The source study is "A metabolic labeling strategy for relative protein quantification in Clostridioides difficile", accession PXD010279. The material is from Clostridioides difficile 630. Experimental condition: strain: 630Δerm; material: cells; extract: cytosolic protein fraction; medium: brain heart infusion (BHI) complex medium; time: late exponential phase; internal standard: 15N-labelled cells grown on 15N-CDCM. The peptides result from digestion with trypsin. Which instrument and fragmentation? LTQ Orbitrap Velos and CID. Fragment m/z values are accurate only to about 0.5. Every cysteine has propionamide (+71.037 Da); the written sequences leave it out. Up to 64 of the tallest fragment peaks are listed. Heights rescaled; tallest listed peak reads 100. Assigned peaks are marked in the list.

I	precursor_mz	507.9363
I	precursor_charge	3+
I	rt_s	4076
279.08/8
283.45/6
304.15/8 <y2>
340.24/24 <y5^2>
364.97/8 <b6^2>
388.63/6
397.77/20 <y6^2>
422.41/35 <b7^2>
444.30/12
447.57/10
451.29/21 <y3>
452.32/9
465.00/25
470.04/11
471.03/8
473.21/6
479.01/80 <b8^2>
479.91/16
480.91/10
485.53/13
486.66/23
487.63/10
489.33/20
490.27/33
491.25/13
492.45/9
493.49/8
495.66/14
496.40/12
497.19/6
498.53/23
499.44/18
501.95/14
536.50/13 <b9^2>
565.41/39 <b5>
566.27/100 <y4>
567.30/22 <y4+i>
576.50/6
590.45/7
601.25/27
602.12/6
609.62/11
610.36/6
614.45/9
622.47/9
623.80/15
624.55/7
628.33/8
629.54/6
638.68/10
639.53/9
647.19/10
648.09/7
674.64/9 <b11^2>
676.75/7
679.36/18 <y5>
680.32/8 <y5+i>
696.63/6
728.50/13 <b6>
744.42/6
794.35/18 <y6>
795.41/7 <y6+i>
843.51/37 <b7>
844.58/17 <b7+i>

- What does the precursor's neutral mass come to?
  Neutral mass = 3 × (m/z − 1.00728) = 1520.787 Da.

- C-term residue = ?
  Arginine, symbol R.

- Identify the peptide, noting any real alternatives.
  - KPILIYDIDM(+15.99)ER 0.99